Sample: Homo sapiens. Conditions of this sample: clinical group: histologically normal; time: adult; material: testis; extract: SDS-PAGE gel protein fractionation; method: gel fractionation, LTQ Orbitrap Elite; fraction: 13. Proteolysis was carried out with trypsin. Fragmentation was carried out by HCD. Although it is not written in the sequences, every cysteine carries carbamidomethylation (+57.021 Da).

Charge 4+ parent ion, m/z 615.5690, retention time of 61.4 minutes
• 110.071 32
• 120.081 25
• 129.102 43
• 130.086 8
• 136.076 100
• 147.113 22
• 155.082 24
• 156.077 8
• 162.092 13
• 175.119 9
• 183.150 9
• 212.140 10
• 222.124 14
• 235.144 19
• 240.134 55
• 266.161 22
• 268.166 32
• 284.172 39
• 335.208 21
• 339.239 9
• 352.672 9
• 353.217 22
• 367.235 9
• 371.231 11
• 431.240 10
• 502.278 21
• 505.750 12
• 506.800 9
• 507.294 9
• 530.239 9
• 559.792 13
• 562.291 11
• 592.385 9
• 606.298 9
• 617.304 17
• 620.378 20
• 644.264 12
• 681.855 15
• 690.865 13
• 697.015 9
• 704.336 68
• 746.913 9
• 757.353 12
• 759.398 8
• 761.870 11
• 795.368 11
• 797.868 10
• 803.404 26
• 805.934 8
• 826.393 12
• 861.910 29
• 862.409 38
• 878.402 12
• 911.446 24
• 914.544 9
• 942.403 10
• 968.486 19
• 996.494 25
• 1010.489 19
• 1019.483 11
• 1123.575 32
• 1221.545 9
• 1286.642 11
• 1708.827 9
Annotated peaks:
147.113	y1 +K
284.172	y2 +H
431.240	y3 +F
502.278	y4 +A
617.304	y5 +D
704.336	y6 +S
352.672	y6 2+
803.404	y7 +V
761.870	y13 2+
826.393	y14 2+ +E
861.910	y15 2+ +A
911.446	y16 2+ +V
996.494	y18 2+ +GI
697.015	y19 3+ +P
371.231	b3 +[+42.0106]-SKL
690.865	b13 2+
129.102	y1-H2O
130.086	y1-NH3
266.161	y2-H2O
240.134	b2-H2O
353.217	b3-H2O
507.294	b5-H2O
620.378	b6-H2O
681.855	b13-H2O 2+
155.082	int(PG)
268.166	int(LPG)
339.239	int(KLP)
367.235	int(PGIV)
110.071	Imm-H
120.081	Imm-F
136.076	Imm-Y
862.409	y15 2+ iso1
Shortlist:
#1 [+42.0106]-SKLPGIVAEGRDDLYVSDAFHK | 99%
Modified residues: acetylation on the N-terminus
Formula: C110H171N29O35
Theoretical neutral mass: 2458.2492 Da
Error: -1.0 ppm
Intensity explained: 68%
Protein: Antithrombin-III (SERPINC1, P01008)
Species: Homo sapiens
Observed mass: 2458.247 Da